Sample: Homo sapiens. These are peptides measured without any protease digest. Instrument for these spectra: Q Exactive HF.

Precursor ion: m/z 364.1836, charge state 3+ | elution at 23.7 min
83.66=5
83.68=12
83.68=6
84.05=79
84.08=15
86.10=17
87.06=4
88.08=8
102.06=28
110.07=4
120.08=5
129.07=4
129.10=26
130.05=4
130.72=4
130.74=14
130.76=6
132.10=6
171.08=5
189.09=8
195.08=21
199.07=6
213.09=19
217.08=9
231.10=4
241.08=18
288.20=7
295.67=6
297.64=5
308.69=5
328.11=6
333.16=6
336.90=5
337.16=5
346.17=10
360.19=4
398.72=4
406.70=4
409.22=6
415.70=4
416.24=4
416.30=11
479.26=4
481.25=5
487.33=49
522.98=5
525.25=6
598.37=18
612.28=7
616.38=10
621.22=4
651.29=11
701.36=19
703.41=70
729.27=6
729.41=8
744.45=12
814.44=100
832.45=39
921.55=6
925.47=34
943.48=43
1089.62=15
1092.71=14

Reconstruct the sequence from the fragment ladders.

The 3+ precursor at m/z 364.1836 corresponds to a neutral mass of 1089.529 Da.

Take water plus a proton (19.018) as the start and read the y series from the C-terminus:
y1 132.10: +113.08 = L/I
y2 288.20: +156.10 = R
y3 416.30: +128.10 = K
y4 487.33: +71.03 = A
y5 616.38: +129.05 = E
y6 703.41: +87.03 = S
y7 832.45: +129.04 = E
Step from the last y ion to MH+: 258.09 = a mass that would fit E + E

The steps fix [258.09 Da]ESEAKRL, where a mass stands for residues that they leave open. L stands for leucine or isoleucine, which have the same mass.

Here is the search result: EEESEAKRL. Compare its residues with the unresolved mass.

EE accounts for the 258.09 gap (calc. 258.085).
Total: 1089.530 Da calculated, 1089.529 Da from the precursor.

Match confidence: fairly confident, 90%
Alternative assignments: EESEEAKRL: doubtful, 5%
Peak assignments, taking the likeliest candidate: 84.05 immonium E-18, 84.08 immonium K-17, 86.10 immonium L/I, 102.06 a1, 132.10 y1, 189.09 int. ES-28, 199.07 int. ES-18, 217.08 int. ES, 231.10 a2, 241.08 b2-18, 288.20 y2, 308.69 y5^2, 416.30 y3, 481.25 y8^2, 487.33 y4, 598.37 y5-18, 616.38 y5, 703.41 y6, 814.44 y7-18, 832.45 y7, 943.48 y8-18